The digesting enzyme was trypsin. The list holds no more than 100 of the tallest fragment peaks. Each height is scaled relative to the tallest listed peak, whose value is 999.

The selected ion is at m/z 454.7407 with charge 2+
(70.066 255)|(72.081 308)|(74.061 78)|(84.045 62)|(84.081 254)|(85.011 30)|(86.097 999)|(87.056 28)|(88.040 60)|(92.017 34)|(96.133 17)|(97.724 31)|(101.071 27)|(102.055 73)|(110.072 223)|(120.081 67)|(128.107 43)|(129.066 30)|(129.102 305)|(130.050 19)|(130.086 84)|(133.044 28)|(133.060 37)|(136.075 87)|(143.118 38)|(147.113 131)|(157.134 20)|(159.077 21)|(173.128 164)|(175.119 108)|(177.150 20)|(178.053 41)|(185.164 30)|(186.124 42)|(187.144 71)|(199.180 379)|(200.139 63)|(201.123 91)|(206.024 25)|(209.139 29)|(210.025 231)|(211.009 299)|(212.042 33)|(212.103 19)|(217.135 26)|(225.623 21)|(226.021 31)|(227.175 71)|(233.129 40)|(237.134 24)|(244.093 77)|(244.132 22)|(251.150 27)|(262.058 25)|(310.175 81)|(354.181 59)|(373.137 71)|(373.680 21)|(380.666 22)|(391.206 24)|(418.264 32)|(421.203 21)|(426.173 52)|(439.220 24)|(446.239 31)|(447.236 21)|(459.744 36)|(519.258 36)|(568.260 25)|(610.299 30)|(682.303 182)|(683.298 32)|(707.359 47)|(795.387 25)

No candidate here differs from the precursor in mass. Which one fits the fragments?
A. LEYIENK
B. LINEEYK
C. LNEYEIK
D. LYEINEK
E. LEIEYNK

Option B.

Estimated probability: 99%
Ion assignments:
imm L/I: 86.097
a2: 199.180
y1-H2O: 129.102
imm K-NH3: 84.081
y5: 682.303
y1: 147.113
imm Y: 136.075
y1-NH3: 130.086
y2: 310.175
imm E: 102.055
NEE internal: 373.137
b2: 227.175
imm E-H2O: 84.045
imm N: 87.056
y4: 568.260
y6: 795.387
y3: 439.220
y3-H2O: 421.203